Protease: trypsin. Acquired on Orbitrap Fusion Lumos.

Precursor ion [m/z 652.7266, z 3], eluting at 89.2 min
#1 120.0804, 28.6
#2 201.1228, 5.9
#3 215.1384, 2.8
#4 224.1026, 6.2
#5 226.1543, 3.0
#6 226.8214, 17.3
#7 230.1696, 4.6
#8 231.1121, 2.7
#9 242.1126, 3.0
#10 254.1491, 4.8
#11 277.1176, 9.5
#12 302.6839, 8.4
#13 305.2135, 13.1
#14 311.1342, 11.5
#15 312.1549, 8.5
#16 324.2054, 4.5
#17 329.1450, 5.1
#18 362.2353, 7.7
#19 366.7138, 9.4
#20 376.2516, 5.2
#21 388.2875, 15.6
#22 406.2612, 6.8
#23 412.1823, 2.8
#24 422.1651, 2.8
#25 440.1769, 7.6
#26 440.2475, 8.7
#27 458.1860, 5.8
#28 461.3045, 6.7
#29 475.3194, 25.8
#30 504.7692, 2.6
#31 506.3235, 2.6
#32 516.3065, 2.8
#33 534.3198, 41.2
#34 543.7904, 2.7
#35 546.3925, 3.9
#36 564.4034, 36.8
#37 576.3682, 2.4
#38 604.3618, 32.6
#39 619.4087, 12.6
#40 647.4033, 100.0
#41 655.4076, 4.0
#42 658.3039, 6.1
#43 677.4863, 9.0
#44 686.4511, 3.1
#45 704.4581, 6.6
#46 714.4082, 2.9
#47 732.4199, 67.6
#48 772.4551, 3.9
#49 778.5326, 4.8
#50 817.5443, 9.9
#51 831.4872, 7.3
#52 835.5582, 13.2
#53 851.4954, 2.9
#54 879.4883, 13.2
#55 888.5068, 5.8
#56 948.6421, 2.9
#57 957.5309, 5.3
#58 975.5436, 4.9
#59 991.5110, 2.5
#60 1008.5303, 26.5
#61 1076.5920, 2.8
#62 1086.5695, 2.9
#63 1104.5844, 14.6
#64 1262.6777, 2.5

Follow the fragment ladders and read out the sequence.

The precursor has m/z 652.7266 and charge 3+, which gives a neutral mass of 1955.158 Da.

Take water plus a proton (19.018) as the start and read the y series from the C-terminus:
y2 564.4034: +545.3856 = a gap, perhaps K(+304.21) + L/I
y3 677.4863: +113.0829 = L/I
y4 778.5326: +101.0463 = T
y5 835.5582: +57.0256 = G
y6 948.6421: +113.0839 = L/I
From: last y ion; to: whole peptide (MH+); difference: 1007.52 = an unresolved gap

b ions in order from the N-terminus, measured from a proton (1.007):
b1 362.2353: +361.2280 = G with the terminal +304.21
b2 475.3194: +113.0841 = L/I
b3 604.3618: +129.0424 = E
b4 732.4199: +128.0581 = Q
b5 879.4883: +147.0684 = F
b6 1008.5303: +129.0420 = E

Partial sequence: [TMTpro]-GLEQFELGTL(545.3856 Da). L = Leu or Ile.

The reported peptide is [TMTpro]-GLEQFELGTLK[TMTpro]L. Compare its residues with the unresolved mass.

545.3856: K[TMTpro]L, 545.386 by calculation
Peptide mass: 1955.159 Da (calculated).

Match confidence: almost certain, 99%
Assigned peaks: 564.4034 is y2+, 677.4863 is y3+, 778.5326 is y4+, 835.5582 is y5+, 948.6421 is y6+, 362.2353 is b1+, 475.3194 is b2+, 604.3618 is b3+, 732.4199 is b4+, 879.4883 is b5+, 1008.5303 is b6+, 546.3925 is y2-H2O+, 817.5443 is y5-H2O+, 714.4082 is b4-H2O+, 991.5110 is b6-NH3+, 1104.5844 is b7-NH3+, 576.3682 is a3+, 851.4954 is a5+, 215.1384 is internal TL, 277.1176 is internal FE, 704.4581 is internal GTLK[TMTpro], 120.0804 is imm F, 305.2135 is whole tag